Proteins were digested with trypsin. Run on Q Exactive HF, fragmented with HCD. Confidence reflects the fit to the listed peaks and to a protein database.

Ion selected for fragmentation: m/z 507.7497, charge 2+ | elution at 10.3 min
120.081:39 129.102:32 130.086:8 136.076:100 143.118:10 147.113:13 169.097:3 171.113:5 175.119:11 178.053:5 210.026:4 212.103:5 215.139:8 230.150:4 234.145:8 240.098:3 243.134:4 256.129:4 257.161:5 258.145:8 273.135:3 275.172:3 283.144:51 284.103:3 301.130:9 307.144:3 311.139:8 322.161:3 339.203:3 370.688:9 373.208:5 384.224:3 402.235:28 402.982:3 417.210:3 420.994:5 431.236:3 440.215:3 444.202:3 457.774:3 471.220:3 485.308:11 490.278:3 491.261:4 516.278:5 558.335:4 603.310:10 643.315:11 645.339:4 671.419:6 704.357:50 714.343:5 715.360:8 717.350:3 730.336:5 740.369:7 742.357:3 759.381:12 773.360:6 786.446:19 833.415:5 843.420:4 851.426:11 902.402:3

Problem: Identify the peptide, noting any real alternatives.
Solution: YFTSNPASK, very high, 99%

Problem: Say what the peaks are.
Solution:
136.076	imm Y
283.144	a(2)
704.357	y(7)
120.081	imm F
129.102	y(1)-H2O
402.235	y(4)
147.113	y(1)
851.426	y(8)
603.310	y(6)
130.086	y(1)-NH3
311.139	b(2)
234.145	y(2)
833.415	y(8)-H2O
516.278	y(5)
212.103	internal-NP
256.129	internal-PAS
417.210	y(8)-H2O++
384.224	y(4)-H2O
169.097	internal-PA

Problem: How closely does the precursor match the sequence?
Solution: The error is +3.0 ppm, given a calculated m/z of 507.7482.